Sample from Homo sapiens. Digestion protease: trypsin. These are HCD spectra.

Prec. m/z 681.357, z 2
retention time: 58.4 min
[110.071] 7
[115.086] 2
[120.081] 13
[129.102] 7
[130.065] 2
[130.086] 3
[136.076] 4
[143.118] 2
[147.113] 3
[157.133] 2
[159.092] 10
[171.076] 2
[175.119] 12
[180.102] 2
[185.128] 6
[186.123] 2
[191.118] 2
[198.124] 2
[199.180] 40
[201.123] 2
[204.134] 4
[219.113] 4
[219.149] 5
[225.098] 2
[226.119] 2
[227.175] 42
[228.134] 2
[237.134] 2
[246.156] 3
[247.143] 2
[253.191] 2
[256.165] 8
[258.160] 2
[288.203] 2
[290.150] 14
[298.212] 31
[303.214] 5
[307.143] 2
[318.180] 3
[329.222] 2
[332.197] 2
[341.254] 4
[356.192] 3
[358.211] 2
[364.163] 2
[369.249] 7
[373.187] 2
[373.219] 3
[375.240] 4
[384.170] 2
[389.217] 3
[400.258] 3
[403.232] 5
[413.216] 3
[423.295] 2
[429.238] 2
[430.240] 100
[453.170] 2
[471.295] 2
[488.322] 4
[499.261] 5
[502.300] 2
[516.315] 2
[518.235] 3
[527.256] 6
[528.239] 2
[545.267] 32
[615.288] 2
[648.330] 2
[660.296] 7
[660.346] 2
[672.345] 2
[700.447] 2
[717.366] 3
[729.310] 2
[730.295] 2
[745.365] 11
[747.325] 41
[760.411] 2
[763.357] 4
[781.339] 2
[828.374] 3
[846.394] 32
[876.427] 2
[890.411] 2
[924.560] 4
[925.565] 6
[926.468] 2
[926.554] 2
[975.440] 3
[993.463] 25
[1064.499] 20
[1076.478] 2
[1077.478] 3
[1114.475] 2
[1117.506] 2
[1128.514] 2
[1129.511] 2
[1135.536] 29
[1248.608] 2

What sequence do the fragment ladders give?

The neutral mass of the precursor (m/z 681.357, 2+) is 1360.699 Da.

For the y series, read from the C-terminus and start from water plus a proton (19.018):
y1 175.119: +156.101 = R
y3 373.219: +198.100 = a mass that would fit P + T
y4 430.240: +57.021 = G
y5 545.267: +115.027 = perhaps D
y6 660.296: +115.029 = D
y7 747.325: +87.029 = S
y8 846.394: +99.069 = V
y9 993.463: +147.069 = F
y10 1064.499: +71.036 = A
y11 1135.536: +71.037 = A
From the final y ion to the whole peptide (MH+): 226.17 = perhaps L/I + L/I

In the b series, reading runs from the N-terminus and begins at a proton (1.007):
b2 227.175: +226.168 = perhaps L/I + L/I
b3 298.212: +71.037 = A
b4 369.249: +71.037 = A
b5 516.315: +147.066 = F

Reading, N- to C-terminus: [226.168]AAFVSD[115.027]G[198.100]R (unresolved stretches are given as masses).

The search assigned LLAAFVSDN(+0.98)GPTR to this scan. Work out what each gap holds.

LL accounts for the 226.168 gap (calc. 226.168).
N(+0.98) accounts for the 115.027 gap (calc. 115.027).
PT accounts for the 198.100 gap (calc. 198.100).
Its calculated mass is 1360.699 Da, and the precursor gives 1360.699.

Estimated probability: 99%
Annotated peaks:
* 175.12 = y1
* 373.22 = y3
* 430.24 = y4
* 545.27 = y5
* 660.30 = y6
* 747.33 = y7
* 846.39 = y8
* 993.46 = y9
* 1064.50 = y10
* 1135.54 = y11
* 227.18 = b2
* 298.21 = b3
* 369.25 = b4
* 516.32 = b5
* 356.19 = y3-NH3
* 413.22 = y4-NH3
* 527.26 = y5-H2O
* 528.24 = y5-NH3
* 729.31 = y7-H2O
* 730.30 = y7-NH3
* 199.18 = a2
* 341.25 = a4
* 488.32 = a5
* 672.35 = precursor-H2O++
* 157.13 = int LA-CO
* 185.13 = int LA
* 191.12 = int AF-CO
* 219.11 = int AF
* 219.15 = int FV-CO
* 247.14 = int FV
* 256.17 = int LAA
* 290.15 = int AAF
* 318.18 = int AFV
* 389.22 = int AAFV
* 403.23 = int LAAF
* 120.08 = imm(F)